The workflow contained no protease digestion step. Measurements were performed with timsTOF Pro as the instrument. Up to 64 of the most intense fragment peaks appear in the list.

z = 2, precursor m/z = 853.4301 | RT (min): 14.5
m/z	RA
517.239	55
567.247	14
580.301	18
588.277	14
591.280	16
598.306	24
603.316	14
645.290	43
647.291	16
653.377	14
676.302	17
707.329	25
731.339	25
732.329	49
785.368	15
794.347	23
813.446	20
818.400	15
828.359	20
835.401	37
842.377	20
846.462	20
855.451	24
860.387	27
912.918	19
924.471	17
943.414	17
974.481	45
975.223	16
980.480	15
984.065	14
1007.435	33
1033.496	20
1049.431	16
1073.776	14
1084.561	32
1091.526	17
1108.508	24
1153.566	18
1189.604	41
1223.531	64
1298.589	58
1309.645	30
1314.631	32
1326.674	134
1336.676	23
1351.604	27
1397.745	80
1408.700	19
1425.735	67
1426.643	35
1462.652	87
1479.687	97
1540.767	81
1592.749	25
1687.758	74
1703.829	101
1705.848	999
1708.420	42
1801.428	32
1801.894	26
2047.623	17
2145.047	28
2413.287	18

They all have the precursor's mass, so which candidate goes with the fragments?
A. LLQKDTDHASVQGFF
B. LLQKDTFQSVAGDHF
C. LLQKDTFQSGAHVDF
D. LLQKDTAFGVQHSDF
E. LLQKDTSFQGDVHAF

It is C, LLQKDTFQSGAHVDF. Matched b and y ions: 7 for A, 10 for B, 15 for C, 8 for D and 8 for E.

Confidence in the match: high, 99%
Peak assignments:
517.239 → y4
588.277 → y5
645.290 → y6
732.329 → y7
860.387 → y8
1108.508 → y10
1223.531 → y11
1351.604 → y12
1479.687 → y13
1592.749 → y14
846.462 → b7
1189.604 → b11
1326.674 → b12
1425.735 → b13
1540.767 → b14
842.377 → y8-H2O
1462.652 → y13-NH3
731.339 → y13-H2O++
1309.645 → b12-NH3
1408.700 → b13-NH3
1397.745 → a13
1705.848 → precursor